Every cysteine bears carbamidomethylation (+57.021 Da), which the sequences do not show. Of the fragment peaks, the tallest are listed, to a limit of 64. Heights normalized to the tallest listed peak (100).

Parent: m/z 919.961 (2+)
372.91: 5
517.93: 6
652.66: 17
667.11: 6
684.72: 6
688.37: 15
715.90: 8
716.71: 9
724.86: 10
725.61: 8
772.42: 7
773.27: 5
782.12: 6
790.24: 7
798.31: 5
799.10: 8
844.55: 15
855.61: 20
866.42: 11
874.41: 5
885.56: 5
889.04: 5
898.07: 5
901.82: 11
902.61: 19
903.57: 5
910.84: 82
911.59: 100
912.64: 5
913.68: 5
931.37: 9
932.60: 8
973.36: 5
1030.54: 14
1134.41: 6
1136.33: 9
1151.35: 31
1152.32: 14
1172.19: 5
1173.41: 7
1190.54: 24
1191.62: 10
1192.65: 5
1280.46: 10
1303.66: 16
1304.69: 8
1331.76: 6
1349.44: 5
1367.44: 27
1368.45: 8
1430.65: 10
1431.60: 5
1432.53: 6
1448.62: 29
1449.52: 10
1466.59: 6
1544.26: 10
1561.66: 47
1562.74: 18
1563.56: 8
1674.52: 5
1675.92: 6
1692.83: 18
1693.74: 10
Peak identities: y6 at 688.37, b12^2 at 724.86, y13^2 at 798.31, y7 at 844.55, y14^2 at 855.61, prec-18^2 at 910.84, y8 at 931.37, y9 at 1030.54, b9-17 at 1134.41, b9 at 1151.35, b9 13C at 1152.32, y10 at 1190.54, y10 13C at 1191.62, y11 at 1303.66, y11 13C at 1304.69, b11 at 1349.44, b12-18 at 1430.65, b12 at 1448.62, b12 13C at 1449.52, b13 at 1561.66, b13 13C at 1562.74, b14 or y14-17 at 1692.83
Ranked matches:
* ENYELCVSRPTVIMK: 0.99
PTMs: only the fixed ones | Formula: C79H131N21O25S2 | Calculated mass: 1837.9066 Da | Bonds covered: 11 of 14 | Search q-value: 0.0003 | From protein: Large ribosomal subunit assembly factor BipA (bipA, B2UQ24) | Protein's organism: Akkermansia muciniphila | Stretches of unproven order: Y3-E4, P10-T11, M14-K15

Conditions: The biological source of the sample is Akkermansia muciniphila ATCC BAA-835. Protease for the digest: trypsin. Instrument used: LTQ Orbitrap. Fragmentation used: CID. Fragment masses are of low resolution, good to about 0.5 m/z.